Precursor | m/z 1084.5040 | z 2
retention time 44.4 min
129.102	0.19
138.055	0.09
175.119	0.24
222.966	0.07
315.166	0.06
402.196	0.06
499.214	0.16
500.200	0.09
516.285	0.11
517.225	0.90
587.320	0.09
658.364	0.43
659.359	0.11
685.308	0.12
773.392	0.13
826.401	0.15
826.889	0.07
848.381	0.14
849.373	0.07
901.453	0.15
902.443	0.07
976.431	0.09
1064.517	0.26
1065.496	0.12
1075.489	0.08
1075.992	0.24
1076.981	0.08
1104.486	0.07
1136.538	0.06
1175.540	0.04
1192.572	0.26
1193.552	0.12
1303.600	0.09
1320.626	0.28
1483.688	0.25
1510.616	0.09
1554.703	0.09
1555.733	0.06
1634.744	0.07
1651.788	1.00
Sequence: KGESDPAYQQYQDAANNLR (prob. 0.99)
Modified residues: none; Molecular formula: C91H138N28O34; Theoretical neutral mass: 2166.9930 Da; Precursor error: +0.2 ppm; Share of listed intensity explained: 84%; Bond coverage: 14 of 18; Protein: Protein disulfide-isomerase A4 (PDIA4, P13667); Residues: 313-331; Taxon: Homo sapiens; Stretches of unproven order: K1-E3, N16-L18
Peak assignments: 1651.79 y14, 517.23 b5, 658.36 y6, 1320.63 y11, 1064.52 y9, 1192.57 y10, 1483.69 y12, 1075.99 prec-NH3^2, 175.12 y1, 499.21 b5-H2O, 826.40 y14^2, 901.45 y8, 848.38 b8, 773.39 y7, 685.31 b7, 516.29 y4, 1510.62 b13, 1554.70 y13, 1303.60 y11-NH3, 500.20 b5-NH3, 587.32 y5, 976.43 b9, 1075.49 prec-H2O^2, 1634.74 y14-NH3, 1104.49 b10, 402.20 b4, 315.17 b3, 1175.54 y10-NH3

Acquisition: The biological source of the sample is Homo sapiens. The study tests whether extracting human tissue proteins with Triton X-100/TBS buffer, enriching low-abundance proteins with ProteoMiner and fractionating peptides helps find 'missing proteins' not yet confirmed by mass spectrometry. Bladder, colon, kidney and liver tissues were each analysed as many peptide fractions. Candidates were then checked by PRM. Experimental condition: material: liver tissue; method: LC-MS/MS, Q Exactive HF. Note that fragmentation was by HCD.